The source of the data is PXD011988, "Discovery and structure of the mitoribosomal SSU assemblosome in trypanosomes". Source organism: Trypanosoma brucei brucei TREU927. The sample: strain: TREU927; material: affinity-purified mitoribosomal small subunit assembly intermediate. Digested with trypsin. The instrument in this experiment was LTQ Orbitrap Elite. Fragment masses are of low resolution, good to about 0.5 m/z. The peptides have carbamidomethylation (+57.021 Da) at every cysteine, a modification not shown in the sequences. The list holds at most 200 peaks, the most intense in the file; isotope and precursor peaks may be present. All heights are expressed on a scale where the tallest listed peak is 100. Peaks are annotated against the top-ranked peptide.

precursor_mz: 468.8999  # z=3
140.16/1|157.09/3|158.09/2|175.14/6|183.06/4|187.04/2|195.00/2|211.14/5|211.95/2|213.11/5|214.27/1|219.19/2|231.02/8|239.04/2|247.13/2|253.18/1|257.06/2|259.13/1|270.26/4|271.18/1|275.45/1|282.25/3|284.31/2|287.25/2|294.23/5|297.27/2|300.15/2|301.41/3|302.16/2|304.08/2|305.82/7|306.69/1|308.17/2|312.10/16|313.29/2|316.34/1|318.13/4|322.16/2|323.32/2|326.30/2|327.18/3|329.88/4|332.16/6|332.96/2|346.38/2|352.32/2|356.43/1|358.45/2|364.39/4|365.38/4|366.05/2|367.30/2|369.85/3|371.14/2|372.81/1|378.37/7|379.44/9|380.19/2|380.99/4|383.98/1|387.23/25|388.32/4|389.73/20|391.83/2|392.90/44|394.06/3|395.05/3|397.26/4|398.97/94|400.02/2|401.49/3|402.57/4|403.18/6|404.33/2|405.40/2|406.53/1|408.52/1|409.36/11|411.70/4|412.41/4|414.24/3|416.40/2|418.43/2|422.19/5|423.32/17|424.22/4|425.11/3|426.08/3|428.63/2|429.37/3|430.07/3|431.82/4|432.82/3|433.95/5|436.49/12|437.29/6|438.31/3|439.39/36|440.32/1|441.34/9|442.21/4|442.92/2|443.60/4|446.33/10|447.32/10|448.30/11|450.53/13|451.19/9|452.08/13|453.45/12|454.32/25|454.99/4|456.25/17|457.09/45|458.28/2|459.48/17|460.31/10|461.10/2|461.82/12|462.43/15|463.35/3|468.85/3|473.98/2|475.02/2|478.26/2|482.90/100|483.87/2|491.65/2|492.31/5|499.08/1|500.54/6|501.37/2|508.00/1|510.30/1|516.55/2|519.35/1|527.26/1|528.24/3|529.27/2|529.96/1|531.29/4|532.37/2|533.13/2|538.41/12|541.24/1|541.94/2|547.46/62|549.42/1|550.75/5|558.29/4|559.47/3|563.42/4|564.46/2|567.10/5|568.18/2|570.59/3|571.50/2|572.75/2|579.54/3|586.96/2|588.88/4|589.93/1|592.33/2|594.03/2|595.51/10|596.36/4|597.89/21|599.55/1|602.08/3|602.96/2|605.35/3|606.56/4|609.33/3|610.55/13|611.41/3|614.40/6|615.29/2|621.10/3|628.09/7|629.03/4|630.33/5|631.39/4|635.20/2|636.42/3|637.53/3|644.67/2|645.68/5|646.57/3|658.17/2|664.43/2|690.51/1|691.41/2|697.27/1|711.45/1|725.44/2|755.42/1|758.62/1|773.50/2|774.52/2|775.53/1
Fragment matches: y1 +R at 175.14, y6^2 at 389.73, y7^2 +V at 439.39, y8^2 +S at 482.90, y10^2 +TE at 597.89, y10^3 at 398.97, b2 +(-17.03)-QV at 211.14, b4 +TE at 441.34, b5 +S at 528.24, y2 or b3 at 312.10, b10-18^2 or y9-18^2 at 538.41, y9^2 or b10^2 at 547.46
Candidate sequences:
  (-17.03)-QVTESVDLTHHR - 0.99
Calculated mass: 1403.6793 Da; Explained intensity: 32%; Bond coverage: 5 of 11; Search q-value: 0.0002; Protein match: Uncharacterized protein (Tb06.4M18.830, Q584R8); Location: 450-461; Protein's organism: Trypanosoma brucei; Neutral mass: 1403.678 Da; Order not shown by the fragments: Q1-V2, T3-E4, D7-H11